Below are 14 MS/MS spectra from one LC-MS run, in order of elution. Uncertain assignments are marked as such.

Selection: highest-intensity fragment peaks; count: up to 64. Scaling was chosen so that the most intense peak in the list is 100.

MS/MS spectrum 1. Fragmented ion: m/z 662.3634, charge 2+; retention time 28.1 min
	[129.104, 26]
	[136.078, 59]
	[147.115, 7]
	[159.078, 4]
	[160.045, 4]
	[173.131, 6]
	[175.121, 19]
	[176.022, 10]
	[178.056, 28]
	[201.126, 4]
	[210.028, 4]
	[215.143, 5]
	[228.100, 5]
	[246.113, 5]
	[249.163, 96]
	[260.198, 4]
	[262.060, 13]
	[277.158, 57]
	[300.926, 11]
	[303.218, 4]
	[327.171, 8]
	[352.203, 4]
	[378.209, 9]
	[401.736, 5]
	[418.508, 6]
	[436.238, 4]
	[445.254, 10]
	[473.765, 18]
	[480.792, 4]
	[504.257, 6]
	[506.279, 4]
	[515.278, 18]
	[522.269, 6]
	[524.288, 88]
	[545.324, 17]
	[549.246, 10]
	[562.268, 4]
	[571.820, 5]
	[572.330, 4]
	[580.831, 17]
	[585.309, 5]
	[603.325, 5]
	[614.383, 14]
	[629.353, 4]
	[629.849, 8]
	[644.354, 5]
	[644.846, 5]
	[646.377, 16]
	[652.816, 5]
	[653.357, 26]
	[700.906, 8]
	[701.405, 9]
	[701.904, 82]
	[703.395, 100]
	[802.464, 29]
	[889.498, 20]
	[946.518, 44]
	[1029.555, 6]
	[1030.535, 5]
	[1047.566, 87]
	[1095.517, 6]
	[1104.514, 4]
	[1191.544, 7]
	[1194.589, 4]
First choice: YLTGSVGTGANKR 0.99
Monoisotopic mass: 1322.6943 Da
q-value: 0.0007
Measured neutral mass: 1322.712 Da
Order not shown by the fragments: G9-N11
Annotated peaks:
mz,ion
136.078,Y immonium
159.078,int TG
175.121,y1
215.143,int LT
228.100,int TGS-H2O
246.113,int TGS
249.163,a2
277.158,b2
303.218,y2
352.203,y7^2
378.209,b3
401.736,y8^2
445.254,y9^2
473.765,y10^2
504.257,b5-H2O
515.278,y11-H2O^2
524.288,y11^2
545.324,y5
571.820,y12-H2O^2
580.831,y12^2
603.325,b6-H2O
646.377,y6
653.357,p-H2O^2
703.395,y7
802.464,y8
889.498,y9
946.518,y10
1029.555,y11-H2O
1030.535,y11-NH3
1047.566,y11

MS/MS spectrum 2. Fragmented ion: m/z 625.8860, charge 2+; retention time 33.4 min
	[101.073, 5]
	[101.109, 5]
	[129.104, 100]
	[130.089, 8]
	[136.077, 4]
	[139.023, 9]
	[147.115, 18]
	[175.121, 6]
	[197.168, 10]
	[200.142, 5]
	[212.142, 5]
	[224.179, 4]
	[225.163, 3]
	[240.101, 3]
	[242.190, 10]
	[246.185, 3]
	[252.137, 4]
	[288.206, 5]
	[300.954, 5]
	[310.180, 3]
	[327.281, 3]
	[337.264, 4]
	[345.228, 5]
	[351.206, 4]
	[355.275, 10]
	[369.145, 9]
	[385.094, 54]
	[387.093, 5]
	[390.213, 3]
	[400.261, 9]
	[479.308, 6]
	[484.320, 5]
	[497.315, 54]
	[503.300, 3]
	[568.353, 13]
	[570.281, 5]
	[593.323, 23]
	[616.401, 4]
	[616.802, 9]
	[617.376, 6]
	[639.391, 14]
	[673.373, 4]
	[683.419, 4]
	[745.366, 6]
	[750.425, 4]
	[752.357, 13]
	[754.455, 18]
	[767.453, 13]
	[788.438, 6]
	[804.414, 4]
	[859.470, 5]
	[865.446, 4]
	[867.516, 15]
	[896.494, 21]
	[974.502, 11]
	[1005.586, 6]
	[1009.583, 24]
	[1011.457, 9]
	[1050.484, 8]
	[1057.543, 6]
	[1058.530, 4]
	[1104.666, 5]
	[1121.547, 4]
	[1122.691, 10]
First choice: KLIEQAAPPGVK 0.99
Monoisotopic mass: 1249.7394 Da
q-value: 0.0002
Measured neutral mass: 1249.757 Da
Order not shown by the fragments: K1-L2, P9-G10
Annotated peaks:
mz,ion
101.073,Q immonium
101.109,a1
129.104,y1-H2O
130.089,y1-NH3
147.115,y1
224.179,b2-H2O
225.163,b2-NH3
242.190,b2
246.185,y2
252.137,int PPG
327.281,a3
337.264,b3-H2O
351.206,int PPGV
355.275,b3
400.261,y4
484.320,b4
497.315,y5
503.300,b10^2
568.353,y6
617.376,p-NH3^2
639.391,y7
683.419,b6
750.425,y8-NH3
754.455,b7
767.453,y8
896.494,y9
1005.586,b10
1009.583,y10
1104.666,b11
Apparently also in the isolation window: KM[+15.9949]DAGDILSQR (2+, m/z 625.32): y1 175.121, y3 390.213, y7 788.438, y8 859.470, y9 974.502, y10 1121.547

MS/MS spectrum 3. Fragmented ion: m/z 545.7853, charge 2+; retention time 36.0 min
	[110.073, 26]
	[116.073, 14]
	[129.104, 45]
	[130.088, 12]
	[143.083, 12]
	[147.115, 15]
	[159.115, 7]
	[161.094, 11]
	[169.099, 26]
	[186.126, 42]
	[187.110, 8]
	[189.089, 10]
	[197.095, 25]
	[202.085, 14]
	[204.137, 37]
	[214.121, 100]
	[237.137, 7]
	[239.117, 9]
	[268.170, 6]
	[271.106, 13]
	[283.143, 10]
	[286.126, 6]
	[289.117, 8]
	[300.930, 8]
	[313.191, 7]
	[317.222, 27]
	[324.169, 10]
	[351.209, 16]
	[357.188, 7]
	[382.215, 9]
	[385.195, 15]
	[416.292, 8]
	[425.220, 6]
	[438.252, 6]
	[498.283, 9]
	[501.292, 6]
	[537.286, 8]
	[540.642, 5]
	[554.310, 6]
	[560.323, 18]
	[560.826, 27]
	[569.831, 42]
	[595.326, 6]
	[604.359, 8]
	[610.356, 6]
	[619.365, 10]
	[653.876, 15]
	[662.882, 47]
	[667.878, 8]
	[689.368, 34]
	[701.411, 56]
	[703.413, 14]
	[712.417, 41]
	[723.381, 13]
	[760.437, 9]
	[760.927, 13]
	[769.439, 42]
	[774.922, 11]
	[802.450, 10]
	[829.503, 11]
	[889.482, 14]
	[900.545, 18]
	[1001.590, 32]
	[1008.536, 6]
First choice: SNSIESAINR 0.90
Monoisotopic mass: 1089.5415 Da
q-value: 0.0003
Measured neutral mass: 1089.556 Da
Order not shown by the fragments: S1-N2, S6-R10
Annotated peaks:
mz,ion
202.085,b2
271.106,b3-H2O
289.117,b3
560.323,y5
689.368,y6
802.450,y7
889.482,y8
Apparently also in the isolation window: VNVSVHTAKPGMVIGK (3+, m/z 546.32): y1 147.115, y2 204.137, b2 214.121, b3 313.191, y3 317.222, y4 416.292, y6 604.359, y7 701.411, y8 829.503, y9 900.545, y10 1001.590

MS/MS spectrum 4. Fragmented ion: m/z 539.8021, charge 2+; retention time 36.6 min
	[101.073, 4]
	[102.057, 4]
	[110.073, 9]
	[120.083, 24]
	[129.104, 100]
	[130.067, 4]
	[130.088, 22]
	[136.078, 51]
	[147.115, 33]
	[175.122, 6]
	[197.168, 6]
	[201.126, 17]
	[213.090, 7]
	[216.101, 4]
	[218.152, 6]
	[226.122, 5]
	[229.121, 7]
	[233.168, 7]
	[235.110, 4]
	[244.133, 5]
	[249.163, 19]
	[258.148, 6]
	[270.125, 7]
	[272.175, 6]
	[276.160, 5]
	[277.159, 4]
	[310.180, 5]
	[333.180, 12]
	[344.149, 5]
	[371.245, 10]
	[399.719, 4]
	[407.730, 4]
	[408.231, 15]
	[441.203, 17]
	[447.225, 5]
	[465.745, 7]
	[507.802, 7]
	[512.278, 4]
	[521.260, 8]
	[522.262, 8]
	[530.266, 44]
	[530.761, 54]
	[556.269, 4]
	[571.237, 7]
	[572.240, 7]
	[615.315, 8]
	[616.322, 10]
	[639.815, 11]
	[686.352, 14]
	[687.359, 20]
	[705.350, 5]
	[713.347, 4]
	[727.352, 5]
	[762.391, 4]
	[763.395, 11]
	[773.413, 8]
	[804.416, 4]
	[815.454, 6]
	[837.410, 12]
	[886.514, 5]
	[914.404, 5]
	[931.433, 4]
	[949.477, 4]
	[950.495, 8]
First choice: KIDSILM[+15.9949]DK 0.90
Monoisotopic mass: 1077.5740 Da
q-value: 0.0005
Measured neutral mass: 1077.590 Da
Order not shown by the fragments: D3-I5, L6-D8
Annotated peaks:
mz,ion
130.088,y1-NH3
147.115,y1
244.133,y2-H2O
522.262,y4
705.350,y6-NH3
837.410,y7
950.495,y8

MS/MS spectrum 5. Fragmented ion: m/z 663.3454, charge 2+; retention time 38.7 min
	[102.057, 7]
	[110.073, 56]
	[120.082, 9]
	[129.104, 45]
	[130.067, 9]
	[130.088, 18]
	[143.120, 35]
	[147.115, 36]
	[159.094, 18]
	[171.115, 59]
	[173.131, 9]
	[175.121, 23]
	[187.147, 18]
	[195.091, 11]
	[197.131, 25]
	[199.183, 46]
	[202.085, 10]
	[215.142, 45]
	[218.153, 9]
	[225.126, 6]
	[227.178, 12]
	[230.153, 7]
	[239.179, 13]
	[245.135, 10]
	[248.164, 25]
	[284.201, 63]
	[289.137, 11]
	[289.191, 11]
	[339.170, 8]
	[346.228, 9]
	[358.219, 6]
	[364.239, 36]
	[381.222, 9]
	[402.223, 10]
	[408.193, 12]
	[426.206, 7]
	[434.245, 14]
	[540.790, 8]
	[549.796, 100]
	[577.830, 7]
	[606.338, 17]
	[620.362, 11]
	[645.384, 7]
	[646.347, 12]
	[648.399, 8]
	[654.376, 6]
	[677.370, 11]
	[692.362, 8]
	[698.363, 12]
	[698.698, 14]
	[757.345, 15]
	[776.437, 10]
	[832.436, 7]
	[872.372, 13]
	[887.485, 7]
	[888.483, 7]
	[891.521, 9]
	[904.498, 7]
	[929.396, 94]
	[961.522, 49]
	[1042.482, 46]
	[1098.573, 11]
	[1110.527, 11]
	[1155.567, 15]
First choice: AVIIGDSSSDYAK 0.99
Monoisotopic mass: 1324.6511 Da
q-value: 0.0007
Measured neutral mass: 1324.676 Da
Order not shown by the fragments: A1-V2, S7-D10
Annotated peaks:
mz,ion
129.104,y1-H2O
130.088,y1-NH3
143.120,a2
147.115,y1
171.115,b2
218.153,y2
284.201,b3
381.222,y3
757.345,y7
872.372,y8
929.396,y9
1042.482,y10
1155.567,y11
Apparently also in the isolation window: LLHGQVATAWTK (2+, m/z 662.88): b2 227.178, y2 248.164, b3 364.239, y3 434.245, y6 677.370, y7 776.437, b9 891.521, y8 904.498, y9 961.522

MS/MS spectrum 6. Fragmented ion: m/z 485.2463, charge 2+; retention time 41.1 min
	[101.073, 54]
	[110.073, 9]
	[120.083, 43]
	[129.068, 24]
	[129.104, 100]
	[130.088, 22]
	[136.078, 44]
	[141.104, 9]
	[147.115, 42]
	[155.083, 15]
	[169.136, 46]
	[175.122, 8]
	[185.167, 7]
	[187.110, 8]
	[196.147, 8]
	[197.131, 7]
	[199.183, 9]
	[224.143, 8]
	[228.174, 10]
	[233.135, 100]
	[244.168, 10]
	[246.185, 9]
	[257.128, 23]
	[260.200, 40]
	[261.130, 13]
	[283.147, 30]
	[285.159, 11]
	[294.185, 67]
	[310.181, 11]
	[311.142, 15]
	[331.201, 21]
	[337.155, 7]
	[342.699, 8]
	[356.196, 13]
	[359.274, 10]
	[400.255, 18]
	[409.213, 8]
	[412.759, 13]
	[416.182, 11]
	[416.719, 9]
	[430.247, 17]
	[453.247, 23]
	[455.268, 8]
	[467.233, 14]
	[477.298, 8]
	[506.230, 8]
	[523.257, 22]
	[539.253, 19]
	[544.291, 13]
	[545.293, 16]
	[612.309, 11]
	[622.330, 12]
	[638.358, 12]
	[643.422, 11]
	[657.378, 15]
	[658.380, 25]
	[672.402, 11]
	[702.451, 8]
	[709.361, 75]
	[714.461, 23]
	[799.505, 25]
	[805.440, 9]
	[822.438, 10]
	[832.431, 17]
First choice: M[+15.9949]ISVNDFK 0.99
Monoisotopic mass: 968.4637 Da
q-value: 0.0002
Measured neutral mass: 968.478 Da
Order not shown by the fragments: none
Annotated peaks:
mz,ion
120.083,F immonium
129.104,y1-H2O
130.088,y1-NH3
147.115,y1
197.131,b2-CH4SO
233.135,a2
261.130,b2
294.185,y2
409.213,y3
416.182,int SVND
453.247,p-CH4SO^2
506.230,y4-NH3
523.257,y4
612.309,b6-CH4SO
622.330,y5
709.361,y6
822.438,y7

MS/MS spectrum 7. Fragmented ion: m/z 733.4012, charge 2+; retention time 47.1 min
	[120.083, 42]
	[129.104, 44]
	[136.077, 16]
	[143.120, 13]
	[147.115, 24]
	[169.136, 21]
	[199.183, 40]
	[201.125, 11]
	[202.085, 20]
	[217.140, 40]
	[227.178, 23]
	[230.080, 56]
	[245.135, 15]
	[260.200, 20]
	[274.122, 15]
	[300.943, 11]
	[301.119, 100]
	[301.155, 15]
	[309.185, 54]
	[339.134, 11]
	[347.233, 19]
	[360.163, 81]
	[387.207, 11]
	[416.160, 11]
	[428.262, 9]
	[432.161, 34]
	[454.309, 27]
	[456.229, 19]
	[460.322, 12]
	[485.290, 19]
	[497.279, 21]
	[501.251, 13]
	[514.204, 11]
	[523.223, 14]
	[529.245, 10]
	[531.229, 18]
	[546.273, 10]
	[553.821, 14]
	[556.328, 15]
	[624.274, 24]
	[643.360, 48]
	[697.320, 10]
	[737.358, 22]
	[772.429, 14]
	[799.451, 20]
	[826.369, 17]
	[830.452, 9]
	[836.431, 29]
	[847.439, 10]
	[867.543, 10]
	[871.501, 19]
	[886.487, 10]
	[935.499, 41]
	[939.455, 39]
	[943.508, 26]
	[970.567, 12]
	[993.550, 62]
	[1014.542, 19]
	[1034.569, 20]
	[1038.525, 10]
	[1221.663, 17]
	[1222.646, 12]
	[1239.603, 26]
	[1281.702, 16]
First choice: IMDLPQEHLEIK 0.90
Monoisotopic mass: 1464.7647 Da
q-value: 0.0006
Measured neutral mass: 1464.788 Da
Order not shown by the fragments: I1-M2, P5-E10
Annotated peaks:
mz,ion
129.104,y1-H2O
147.115,y1
217.140,a2
245.135,b2
260.200,y2
360.163,b3
497.279,y8^2
553.821,y9^2
993.550,y8
1221.663,y10
Apparently also in the isolation window: DNAMVVVITNM[+15.9949]DK (2+, m/z 733.36): b2 230.080, b3 301.119, b4 432.161, y4 523.223, b5 531.229, y5 624.274, y6 737.358, y7 836.431, y8 935.499, b9 943.508, y9 1034.569

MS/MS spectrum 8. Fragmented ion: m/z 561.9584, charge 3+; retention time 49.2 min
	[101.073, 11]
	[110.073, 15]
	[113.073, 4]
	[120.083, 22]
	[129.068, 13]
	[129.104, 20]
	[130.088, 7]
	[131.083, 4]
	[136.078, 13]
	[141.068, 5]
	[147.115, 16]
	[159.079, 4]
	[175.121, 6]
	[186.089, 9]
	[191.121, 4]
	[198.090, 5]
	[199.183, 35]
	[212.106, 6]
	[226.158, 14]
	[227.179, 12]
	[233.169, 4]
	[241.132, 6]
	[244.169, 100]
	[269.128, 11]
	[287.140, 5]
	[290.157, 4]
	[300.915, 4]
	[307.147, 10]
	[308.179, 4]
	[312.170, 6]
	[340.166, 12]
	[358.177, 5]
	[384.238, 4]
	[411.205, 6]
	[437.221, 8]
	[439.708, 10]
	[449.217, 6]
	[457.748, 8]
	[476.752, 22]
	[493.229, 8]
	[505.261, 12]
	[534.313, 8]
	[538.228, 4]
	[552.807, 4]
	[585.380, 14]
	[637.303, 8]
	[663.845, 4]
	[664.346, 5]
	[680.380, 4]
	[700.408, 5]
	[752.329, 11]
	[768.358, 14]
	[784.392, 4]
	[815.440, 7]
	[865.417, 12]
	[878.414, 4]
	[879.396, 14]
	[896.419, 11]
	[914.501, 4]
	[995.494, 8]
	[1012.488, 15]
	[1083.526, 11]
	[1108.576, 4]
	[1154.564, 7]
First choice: AGGTAAFIDAEHALDPK 0.99
Monoisotopic mass: 1682.8264 Da
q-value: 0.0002
Measured neutral mass: 1682.853 Da
Order not shown by the fragments: A1-G2, A6-F7, D9-E11, H12-D15
Annotated peaks:
mz,ion
101.073,a2
110.073,H immonium
120.083,F immonium
129.068,b2
129.104,y1-H2O
130.088,y1-NH3
147.115,y1
186.089,b3
226.158,y2-H2O
244.169,y2
269.128,b4-H2O
287.140,b4
340.166,b5-H2O
358.177,b5
411.205,b6-H2O
437.221,int HALD
663.845,y12^2
664.346,y12^2 M+1
680.380,y6
995.494,y9
1108.576,y10

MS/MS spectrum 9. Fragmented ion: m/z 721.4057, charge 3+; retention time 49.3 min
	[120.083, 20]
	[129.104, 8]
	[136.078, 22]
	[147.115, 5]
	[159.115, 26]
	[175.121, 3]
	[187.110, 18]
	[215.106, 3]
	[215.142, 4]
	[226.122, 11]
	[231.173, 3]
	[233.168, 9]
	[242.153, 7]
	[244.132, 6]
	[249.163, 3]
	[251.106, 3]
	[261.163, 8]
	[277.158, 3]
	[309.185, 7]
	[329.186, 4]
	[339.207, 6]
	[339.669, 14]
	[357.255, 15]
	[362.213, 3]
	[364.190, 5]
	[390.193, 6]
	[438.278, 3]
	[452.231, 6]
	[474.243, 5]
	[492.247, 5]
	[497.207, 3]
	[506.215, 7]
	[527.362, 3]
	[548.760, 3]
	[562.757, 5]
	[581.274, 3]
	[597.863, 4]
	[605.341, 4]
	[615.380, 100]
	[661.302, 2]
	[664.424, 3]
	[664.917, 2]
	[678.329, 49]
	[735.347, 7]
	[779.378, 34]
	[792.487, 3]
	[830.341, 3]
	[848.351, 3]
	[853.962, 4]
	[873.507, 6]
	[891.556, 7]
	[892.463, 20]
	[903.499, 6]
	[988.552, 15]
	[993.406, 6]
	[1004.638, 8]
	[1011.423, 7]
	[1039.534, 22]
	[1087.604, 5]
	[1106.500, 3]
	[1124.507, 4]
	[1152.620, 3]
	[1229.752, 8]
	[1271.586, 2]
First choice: SVGLVDEIGYKEDAINALKK 0.90
Monoisotopic mass: 2161.1630 Da
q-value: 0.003
Measured neutral mass: 2161.195 Da
Order not shown by the fragments: S1-V2, D6-K19
Annotated peaks:
mz,ion
129.104,y1-H2O
136.078,Y immonium
147.115,y1
159.115,a2
187.110,b2
226.122,b3-H2O
244.132,b3
339.207,b4-H2O
438.278,b5-H2O
853.962,y15^2
903.499,y16^2
988.552,y18^2

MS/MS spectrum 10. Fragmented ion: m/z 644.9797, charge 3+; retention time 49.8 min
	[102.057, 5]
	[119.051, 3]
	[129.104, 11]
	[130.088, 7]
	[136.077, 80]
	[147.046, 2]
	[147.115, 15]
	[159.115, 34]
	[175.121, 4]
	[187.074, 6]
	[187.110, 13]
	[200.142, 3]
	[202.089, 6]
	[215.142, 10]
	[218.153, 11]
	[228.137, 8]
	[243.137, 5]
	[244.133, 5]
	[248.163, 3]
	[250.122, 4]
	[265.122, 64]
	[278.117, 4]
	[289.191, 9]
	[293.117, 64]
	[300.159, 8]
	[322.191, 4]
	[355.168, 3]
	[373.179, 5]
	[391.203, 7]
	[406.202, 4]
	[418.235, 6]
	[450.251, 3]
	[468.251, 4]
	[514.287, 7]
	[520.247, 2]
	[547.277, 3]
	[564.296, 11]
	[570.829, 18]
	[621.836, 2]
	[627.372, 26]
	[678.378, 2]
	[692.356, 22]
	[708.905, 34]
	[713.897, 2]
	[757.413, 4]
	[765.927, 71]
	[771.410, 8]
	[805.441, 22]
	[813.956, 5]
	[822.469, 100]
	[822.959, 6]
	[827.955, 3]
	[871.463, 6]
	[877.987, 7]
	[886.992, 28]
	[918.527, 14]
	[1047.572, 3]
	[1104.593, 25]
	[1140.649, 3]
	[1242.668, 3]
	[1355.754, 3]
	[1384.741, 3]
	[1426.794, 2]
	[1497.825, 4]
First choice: LEENEWLDHLNYETK 0.60
Measured neutral mass: 1931.917 Da
Annotated peaks:
mz,ion
130.088,y1-NH3
136.077,Y immonium
147.115,y1
215.142,a2
243.137,b2
248.163,y2

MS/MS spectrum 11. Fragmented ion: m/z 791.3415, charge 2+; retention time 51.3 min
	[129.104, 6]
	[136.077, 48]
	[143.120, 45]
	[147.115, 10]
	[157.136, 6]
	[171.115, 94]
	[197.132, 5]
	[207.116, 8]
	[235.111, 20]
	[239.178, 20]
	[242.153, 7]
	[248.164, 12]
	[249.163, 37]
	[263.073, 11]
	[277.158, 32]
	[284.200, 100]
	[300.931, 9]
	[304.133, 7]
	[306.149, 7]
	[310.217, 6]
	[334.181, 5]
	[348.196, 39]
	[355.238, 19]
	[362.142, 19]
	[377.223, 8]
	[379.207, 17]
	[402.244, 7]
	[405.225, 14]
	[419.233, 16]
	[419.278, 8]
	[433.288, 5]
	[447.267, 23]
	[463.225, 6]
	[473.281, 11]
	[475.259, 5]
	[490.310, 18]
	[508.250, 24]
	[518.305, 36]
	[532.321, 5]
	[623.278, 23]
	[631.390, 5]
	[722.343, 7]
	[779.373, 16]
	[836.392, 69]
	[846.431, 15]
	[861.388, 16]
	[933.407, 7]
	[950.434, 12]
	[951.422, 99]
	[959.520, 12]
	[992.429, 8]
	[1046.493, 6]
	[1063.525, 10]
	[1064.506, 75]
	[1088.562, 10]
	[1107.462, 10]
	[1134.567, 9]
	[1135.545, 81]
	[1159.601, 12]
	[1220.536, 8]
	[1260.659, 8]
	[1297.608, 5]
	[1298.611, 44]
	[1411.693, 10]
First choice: M[+15.9949]DVLDMPEEMAER 0.90
Monoisotopic mass: 1580.6521 Da
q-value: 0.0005
Measured neutral mass: 1580.668 Da
Order not shown by the fragments: M1-D2, P7-R13
Annotated peaks:
mz,ion
263.073,b2
362.142,b3
861.388,y7
992.429,y8
1107.462,y9
1220.536,y10
Apparently also in the isolation window: AVLYAINGGVDEMTK (2+, m/z 790.92): y1 147.115, b2 171.115, y2 248.164, b3 284.200, y3 379.207, b4 447.267, y4 508.250, b5 518.305, y5 623.278, b6 631.390, y6 722.343, y7 779.373, y8 836.392, y9 950.434, y10 1063.525, y11 1134.567

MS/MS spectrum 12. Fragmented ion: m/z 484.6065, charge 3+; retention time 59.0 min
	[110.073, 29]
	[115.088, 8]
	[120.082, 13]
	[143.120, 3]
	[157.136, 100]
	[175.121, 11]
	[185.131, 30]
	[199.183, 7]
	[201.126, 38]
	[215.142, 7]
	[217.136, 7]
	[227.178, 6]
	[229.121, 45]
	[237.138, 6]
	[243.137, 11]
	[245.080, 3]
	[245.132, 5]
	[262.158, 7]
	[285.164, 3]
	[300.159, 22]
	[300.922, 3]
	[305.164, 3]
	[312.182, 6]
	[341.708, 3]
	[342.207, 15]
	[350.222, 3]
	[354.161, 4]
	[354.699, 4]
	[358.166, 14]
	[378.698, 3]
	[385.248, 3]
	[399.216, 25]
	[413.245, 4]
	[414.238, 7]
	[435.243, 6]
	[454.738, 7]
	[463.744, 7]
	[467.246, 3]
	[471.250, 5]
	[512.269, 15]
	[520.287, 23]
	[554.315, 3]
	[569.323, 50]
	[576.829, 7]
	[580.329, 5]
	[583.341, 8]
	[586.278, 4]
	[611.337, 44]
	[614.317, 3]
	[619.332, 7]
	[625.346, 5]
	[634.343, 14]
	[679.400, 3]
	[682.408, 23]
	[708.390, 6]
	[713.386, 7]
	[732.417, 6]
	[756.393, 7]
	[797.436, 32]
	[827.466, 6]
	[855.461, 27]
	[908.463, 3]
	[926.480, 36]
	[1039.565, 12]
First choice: ALDLLEDLGLSHR 0.99
Monoisotopic mass: 1450.7780 Da
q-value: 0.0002
Measured neutral mass: 1450.798 Da
Order not shown by the fragments: A1-L2, G9-L10
Annotated peaks:
mz,ion
110.073,H immonium
157.136,a2
175.121,y1
185.131,b2
199.183,int LL-CO
201.126,int LS
215.142,int LE-CO
227.178,int LL
229.121,int LD
243.137,int LE
245.080,int ED
285.164,y5^2
300.159,b3
312.182,y2
341.708,y6^2
342.207,int LDL
358.166,int LED
385.248,a4
399.216,y3
413.245,b4
454.738,y8-H2O^2
463.744,y8^2
471.250,int DLLE
520.287,y9^2
569.323,y5
576.829,y10^2
634.343,y11^2
682.408,y6
797.436,y7
908.463,y8-H2O
926.480,y8
1039.565,y9

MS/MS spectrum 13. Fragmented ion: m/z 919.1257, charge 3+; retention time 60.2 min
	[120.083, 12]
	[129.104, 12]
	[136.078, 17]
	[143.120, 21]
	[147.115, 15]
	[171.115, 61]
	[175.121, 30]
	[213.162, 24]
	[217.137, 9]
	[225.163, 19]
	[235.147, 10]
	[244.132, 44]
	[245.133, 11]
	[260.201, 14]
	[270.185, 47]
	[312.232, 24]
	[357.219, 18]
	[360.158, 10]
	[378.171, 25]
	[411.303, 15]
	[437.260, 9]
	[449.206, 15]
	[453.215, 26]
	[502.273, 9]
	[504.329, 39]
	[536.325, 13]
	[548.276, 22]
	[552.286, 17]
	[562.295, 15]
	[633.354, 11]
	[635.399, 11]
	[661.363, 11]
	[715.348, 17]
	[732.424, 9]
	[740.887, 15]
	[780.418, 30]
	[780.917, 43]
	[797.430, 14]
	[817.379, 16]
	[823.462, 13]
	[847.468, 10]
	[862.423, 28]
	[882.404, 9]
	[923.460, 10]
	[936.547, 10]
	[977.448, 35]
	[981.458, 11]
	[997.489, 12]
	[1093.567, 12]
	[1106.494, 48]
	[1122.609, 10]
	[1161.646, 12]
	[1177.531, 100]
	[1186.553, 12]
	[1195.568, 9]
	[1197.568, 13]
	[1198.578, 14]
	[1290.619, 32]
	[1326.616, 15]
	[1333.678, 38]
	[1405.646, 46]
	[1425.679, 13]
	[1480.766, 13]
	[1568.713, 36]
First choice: VSHIVVMGIGEPFDNYDNVM[+15.9949]SFLR 0.90
Monoisotopic mass: 2754.3146 Da
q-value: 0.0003
Measured neutral mass: 2754.355 Da
Order not shown by the fragments: V1-I4, M7-G8, G10-E11, P12-Y16, D17-L23
Annotated peaks:
mz,ion
120.083,F immonium
136.078,Y immonium
175.121,y1
437.260,b4
536.325,b5
635.399,b6
817.379,y13^2
823.462,b8
936.547,b9
997.489,y8
1122.609,b11

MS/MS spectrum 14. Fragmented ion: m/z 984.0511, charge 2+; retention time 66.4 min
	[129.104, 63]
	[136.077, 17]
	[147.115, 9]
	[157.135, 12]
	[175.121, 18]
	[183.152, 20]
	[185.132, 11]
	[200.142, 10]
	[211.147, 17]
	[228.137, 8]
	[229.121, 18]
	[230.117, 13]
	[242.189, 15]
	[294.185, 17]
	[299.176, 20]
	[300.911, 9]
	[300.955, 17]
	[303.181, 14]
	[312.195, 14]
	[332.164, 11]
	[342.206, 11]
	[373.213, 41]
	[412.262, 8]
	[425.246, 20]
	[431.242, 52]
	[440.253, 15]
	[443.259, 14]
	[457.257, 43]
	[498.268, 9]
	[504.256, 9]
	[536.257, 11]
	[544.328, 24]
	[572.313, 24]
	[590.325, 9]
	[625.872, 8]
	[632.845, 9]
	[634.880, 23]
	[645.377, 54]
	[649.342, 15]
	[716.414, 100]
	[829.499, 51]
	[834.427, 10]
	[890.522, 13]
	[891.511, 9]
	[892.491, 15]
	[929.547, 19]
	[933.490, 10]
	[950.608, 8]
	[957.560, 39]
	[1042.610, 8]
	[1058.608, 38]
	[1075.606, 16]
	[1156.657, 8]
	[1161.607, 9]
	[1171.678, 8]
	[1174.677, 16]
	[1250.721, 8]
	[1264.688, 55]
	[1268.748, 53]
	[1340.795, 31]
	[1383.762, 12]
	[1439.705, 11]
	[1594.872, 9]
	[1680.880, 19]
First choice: DLLTFLPHSLLNVMPEK 0.99
Monoisotopic mass: 1966.0598 Da
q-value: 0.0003
Measured neutral mass: 1966.088 Da
Order not shown by the fragments: D1-L2, P7-L11, N12-V13, P15-E16
Annotated peaks:
mz,ion
129.104,y1-H2O
147.115,y1
229.121,b2
342.206,b3
373.213,y3
425.246,b4-H2O
443.259,b4
504.256,y4
572.313,b5-H2O
590.325,b5
625.872,b11^2
632.845,y11^2
1250.721,b11
1264.688,y11
1594.872,b14

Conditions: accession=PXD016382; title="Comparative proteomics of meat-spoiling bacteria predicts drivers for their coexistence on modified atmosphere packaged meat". Recorded for this sample: material: bacterial cells; medium: meat simulation medium; time: exponential growth phase. Digestion of the proteins employed trypsin. Instrument used: Q Exactive HF-X. Fragmentation used: HCD.